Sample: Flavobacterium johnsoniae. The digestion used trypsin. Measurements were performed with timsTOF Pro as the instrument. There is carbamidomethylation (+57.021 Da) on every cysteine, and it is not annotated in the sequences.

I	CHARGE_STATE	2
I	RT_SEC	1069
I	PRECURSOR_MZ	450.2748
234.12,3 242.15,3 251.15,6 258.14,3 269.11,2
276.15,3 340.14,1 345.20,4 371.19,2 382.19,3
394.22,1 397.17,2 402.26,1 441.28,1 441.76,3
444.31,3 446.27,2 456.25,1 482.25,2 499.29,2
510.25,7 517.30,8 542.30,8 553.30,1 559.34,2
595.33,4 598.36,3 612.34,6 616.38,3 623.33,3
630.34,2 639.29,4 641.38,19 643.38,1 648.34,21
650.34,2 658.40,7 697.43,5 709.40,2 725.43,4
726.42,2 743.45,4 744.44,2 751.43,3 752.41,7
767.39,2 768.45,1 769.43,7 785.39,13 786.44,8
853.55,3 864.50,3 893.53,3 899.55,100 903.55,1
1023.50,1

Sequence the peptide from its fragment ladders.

The 2+ precursor at m/z 450.2748 corresponds to a neutral mass of 898.535 Da.

y-ion ladder, read starting at the C-terminus, from H2O plus a proton (19.018):
y? 444.31: +425.29 = a stretch of undetermined residues
y? 559.34: +115.03 = D
y? 658.40: +99.06 = V
y? 786.44: +128.04 = Q
From the last y ion up to MH+: 113.10 = L/I

Start at 1.007 (a proton) and follow the b series from the N-terminus:
b2 242.15: +241.14 = a gap that could be L/I + Q
b4 456.25: +214.10 = a gap that could be D + V
b5 612.34: +156.09 = R
b6 725.43: +113.09 = L/I
End of the b ladder to MH+ - H2O: 156.10 = R

The matching sequence is LQVDRLR, which has a calculated mass of 898.535 Da. The mass differences alone cannot distinguish L from I.

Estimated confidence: 0.99
Ions assigned: prec (899.55); y5-NH3 (641.38); y6 (786.44); y4-NH3 (542.30); y5 (658.40); y6-NH3 (769.43); b5 (612.34); b6 (725.43); b5-NH3 (595.33); y3 (444.31); b2 (242.15); prec-NH3²⁺ (441.76); y4 (559.34); y6-H2O (768.45); b4 (456.25); prec-H2O²⁺ (441.28)
Likely also present: LHMAGIEK, charge 2, m/z 449.75; its peaks: b2 (251.15); y2 (276.15); b3 (382.19); b5 (510.25); y5 (517.30); b6 (623.33); y6 (648.34)